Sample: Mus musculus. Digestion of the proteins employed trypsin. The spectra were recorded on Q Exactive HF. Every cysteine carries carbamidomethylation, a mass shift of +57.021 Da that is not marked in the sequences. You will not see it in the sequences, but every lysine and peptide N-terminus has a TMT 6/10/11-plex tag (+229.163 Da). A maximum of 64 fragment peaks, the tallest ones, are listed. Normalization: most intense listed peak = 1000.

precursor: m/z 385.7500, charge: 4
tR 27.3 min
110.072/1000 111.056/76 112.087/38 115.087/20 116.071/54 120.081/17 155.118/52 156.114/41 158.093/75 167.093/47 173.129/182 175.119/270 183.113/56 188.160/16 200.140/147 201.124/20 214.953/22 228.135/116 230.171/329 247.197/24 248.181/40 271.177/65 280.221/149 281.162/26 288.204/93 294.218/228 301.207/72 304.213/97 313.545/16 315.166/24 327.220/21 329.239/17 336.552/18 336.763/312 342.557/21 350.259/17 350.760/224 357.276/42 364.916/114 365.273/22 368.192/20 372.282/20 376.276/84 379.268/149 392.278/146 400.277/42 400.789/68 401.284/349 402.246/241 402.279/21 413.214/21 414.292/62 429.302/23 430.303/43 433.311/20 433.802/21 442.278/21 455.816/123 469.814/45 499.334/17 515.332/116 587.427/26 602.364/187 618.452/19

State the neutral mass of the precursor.
That works out to 1538.971 Da: (m/z − 1.00728) × 4.

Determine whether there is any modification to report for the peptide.
No, none to report.

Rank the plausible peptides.
#1 KLTHSLNIR: 99%

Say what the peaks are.
175.12	y1
288.20	y2
402.25	y3
515.33	y4
602.36	y5
587.43	b1
294.22	b1 2+
350.76	b2 2+
401.28	b3 2+
469.81	b4 2+
313.55	b4 3+
342.56	b5 3+
158.09	y1-NH3
271.18	y2-NH3
392.28	b3-H2O 2+
173.13	int SL-CO
183.11	int SL-H2O
200.14	int LN-CO
201.12	int SL
228.14	int LN
315.17	int SLN
110.07	imm H
112.09	imm R-NH3
230.17	intact tag

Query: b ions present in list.
b1, b2, b3, b4 and b5.

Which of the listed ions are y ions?
y1, y2, y3, y4 and y5.